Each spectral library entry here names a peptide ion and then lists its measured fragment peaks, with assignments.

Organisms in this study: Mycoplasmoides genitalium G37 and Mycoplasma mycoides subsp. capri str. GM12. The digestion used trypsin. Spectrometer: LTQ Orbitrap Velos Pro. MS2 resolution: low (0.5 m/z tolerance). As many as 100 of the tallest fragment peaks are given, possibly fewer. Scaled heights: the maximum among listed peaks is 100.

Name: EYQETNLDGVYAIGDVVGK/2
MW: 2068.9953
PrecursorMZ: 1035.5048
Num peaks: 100
574.2 13
574.3 40
574.3 55 y6
574.4 29
687.3 18
687.4 30 y7
687.5 16
758.3 23
758.4 46
758.5 48 y8
758.6 29
860.3 30
860.4 39 b7-H2O
860.5 27
863.3 17
863.4 26
863.5 30
863.6 40
863.7 26
872.0 12
880.4 16
880.5 19 y17-H2O++
889.4 19 y17++
921.3 20
921.4 39
921.5 76
921.6 81 y9
921.7 34
993.4 16 b8
1000.5 27
1000.8 21
1003.2 16
1077.4 16
1077.5 36
1077.6 39
1077.7 39 y11
1077.8 25
1131.4 14
1131.5 25 b10-H2O
1132.6 18 b10-H2O 13C
1149.4 23
1149.5 26 b10
1192.5 37
1192.6 60 y12
1192.7 59
1192.8 41
1225.5 14
1236.6 12
1251.6 14
1251.7 20
1296.5 15
1305.7 17
1305.8 26 y13
1305.9 13
1306.0 13
1312.6 17
1312.7 18 b11
1365.5 14
1365.6 21 b12-H2O
1377.6 13
1384.8 13
1394.6 13
1398.5 13
1419.7 39 y14
1419.8 33
1478.9 12 b13-H2O
1479.6 14
1479.7 25 b13-NH3
1479.8 18
1492.8 19
1496.6 17
1496.7 31 b13
1496.8 27
1496.9 13
1516.7 12
1520.9 17 y15
1521.7 13 y15 13C
1649.9 12
1649.9 13 y16
1660.8 21
1660.9 87
1660.9 48
1661.0 53
1661.2 27
1715.0 20
1778.0 29 y17
1865.9 17
1866.0 14
1866.6 20
1867.0 17
1964.2 31
1999.9 75
2000.7 50
2033.9 68
2034.0 100
2035.2 47
2454.2 22
3140.6 12
3319.2 16
3534.2 20
Match probability: 0.99